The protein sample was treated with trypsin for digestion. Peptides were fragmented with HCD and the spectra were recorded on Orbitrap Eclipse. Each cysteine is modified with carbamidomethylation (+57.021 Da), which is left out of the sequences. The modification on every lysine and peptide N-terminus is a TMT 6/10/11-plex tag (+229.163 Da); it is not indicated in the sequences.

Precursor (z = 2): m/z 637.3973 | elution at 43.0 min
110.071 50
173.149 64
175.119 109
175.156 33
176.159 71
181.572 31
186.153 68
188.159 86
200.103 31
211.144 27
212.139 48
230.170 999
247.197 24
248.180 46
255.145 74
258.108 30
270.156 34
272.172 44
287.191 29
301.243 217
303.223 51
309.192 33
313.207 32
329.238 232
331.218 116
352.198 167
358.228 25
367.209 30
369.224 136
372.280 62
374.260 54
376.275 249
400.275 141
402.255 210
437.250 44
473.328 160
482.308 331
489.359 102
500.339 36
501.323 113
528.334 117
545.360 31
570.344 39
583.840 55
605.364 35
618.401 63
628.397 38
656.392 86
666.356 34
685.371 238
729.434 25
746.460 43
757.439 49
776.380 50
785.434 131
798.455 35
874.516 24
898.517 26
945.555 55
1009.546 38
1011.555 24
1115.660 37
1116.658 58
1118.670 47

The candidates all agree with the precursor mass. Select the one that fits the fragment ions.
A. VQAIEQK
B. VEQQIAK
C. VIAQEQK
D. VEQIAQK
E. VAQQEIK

VAQQEIK (E).

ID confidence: firm, 99%
Fragment assignments:
376.275  y1
489.359  y2
618.401  y3
746.460  y4
874.516  y5
945.555  y6
329.238  b1
400.275  b2
528.334  b3
656.392  b4
785.434  b5
898.517  b6
729.434  y4-NH3
301.243  a1
372.280  a2
500.339  a3
757.439  a5
628.397  parent-H2O++
230.170  tag ion